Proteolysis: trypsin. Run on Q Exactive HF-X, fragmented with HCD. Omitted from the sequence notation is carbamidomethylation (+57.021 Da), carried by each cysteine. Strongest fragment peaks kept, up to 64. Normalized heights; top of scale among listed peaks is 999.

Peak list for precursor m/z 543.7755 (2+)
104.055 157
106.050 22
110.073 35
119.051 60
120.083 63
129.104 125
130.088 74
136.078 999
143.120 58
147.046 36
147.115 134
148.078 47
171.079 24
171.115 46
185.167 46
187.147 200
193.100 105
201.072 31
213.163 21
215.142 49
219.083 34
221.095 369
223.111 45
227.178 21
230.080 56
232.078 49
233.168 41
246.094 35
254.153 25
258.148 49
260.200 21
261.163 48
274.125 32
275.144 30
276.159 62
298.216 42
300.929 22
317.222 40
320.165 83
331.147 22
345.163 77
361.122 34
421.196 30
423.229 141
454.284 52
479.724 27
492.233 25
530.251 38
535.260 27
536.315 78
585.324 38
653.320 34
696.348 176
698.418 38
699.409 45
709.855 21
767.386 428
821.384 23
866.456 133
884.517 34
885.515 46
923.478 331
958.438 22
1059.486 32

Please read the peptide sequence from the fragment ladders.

Neutral mass 1085.536 Da (precursor m/z 543.7755, 2+).

The y series is read from the C-terminus and starts from water plus a proton (19.018):
y1 147.115: +128.097 = K
y2 276.159: +129.044 = E
y3 423.229: +147.070 = F
y4 536.315: +113.086 = L/I
y5 696.348: +160.033 = C(+57.02)
y6 767.386: +71.038 = A
y7 866.456: +99.070 = V
y8 923.478: +57.022 = G
Remaining mass between the last y ion and MH+: 163.07 = Y

b series, read from the N-terminus, starting from a proton (1.007):
b2 221.095: +220.088 = a gap (could be G + Y, in either order)
b3 320.165: +99.070 = V

Matched peptide: YGVACLFEK. Calculated mass: 1085.522 Da. Caveat: nothing in these steps tells L from I.

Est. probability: 99%
Peak assignments:
m/z 136.078: imm(Y)
m/z 767.386: y6
m/z 221.095: b2
m/z 923.478: y8
m/z 696.348: y5
m/z 423.229: y3
m/z 147.115: y1
m/z 866.456: y7
m/z 129.104: y1-H2O
m/z 193.100: a2
m/z 320.165: b3
m/z 536.315: y4
m/z 345.163: internal ACL
m/z 130.088: y1-NH3
m/z 120.083: imm(F)
m/z 276.159: y2
m/z 143.120: internal VA-CO
m/z 232.078: internal AC
m/z 258.148: y2-H2O
m/z 261.163: internal LF
m/z 171.115: internal VA
m/z 233.168: internal LF-CO
m/z 274.125: internal CL
m/z 421.196: internal CLF
m/z 535.260: parent-NH3++
m/z 492.233: internal ACLF
m/z 331.147: internal VAC